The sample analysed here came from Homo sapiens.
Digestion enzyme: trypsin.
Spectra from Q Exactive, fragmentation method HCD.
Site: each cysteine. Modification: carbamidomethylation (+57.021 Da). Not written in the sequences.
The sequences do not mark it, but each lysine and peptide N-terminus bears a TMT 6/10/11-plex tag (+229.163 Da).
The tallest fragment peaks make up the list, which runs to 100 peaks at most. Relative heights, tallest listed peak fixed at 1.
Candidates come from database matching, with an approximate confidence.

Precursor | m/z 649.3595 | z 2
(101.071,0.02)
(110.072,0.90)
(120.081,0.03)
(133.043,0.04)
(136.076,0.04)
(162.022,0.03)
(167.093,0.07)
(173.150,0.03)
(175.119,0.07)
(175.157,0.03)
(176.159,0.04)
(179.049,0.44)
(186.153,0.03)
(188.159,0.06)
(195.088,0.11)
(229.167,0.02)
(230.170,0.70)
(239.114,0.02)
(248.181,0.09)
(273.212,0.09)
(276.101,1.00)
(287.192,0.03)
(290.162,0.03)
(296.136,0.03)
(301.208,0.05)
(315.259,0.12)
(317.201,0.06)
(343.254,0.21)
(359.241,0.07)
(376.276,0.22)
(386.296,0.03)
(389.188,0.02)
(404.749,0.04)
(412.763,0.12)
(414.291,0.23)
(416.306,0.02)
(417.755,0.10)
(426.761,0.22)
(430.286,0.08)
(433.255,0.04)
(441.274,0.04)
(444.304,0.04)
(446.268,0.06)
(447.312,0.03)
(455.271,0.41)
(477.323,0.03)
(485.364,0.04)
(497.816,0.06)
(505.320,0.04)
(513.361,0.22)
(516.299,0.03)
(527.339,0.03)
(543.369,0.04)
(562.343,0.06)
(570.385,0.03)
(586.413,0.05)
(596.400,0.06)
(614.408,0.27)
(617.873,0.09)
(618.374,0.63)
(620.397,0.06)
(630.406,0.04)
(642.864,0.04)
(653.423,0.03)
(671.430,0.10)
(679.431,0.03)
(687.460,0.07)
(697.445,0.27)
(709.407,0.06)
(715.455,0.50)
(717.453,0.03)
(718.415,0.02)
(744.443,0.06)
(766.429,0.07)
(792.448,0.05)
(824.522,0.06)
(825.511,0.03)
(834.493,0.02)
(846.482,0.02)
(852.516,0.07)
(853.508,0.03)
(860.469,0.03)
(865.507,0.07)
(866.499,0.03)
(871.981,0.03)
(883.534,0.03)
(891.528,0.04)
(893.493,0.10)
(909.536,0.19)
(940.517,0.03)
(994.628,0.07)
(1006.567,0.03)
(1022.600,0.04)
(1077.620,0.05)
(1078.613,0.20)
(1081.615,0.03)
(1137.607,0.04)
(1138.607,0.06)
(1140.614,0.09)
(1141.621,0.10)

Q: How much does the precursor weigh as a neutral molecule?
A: Subtract 1.00728 from the m/z and multiply the result by 2: 1296.704 Da.

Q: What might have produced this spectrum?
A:
1. LAVTTHGLPC | confident

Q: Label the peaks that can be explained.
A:
179.049,y1
276.101,y2
389.188,y3
343.254,b1
414.291,b2
513.361,b3
614.408,b4
715.455,b5
852.516,b6
426.761,b6++
909.536,b7
455.271,b7++
596.400,b4-H2O
697.445,b5-H2O
417.755,b6-H2O++
891.528,b7-H2O
446.268,b7-H2O++
315.259,a1
386.296,a2
485.364,a3
586.413,a4
687.460,a5
824.522,a6
167.093,internal-HG-CO
195.088,internal-HG
239.114,internal-TH
296.136,internal-THG
110.072,imm. H
133.043,imm. C(cam)
230.170,tag ion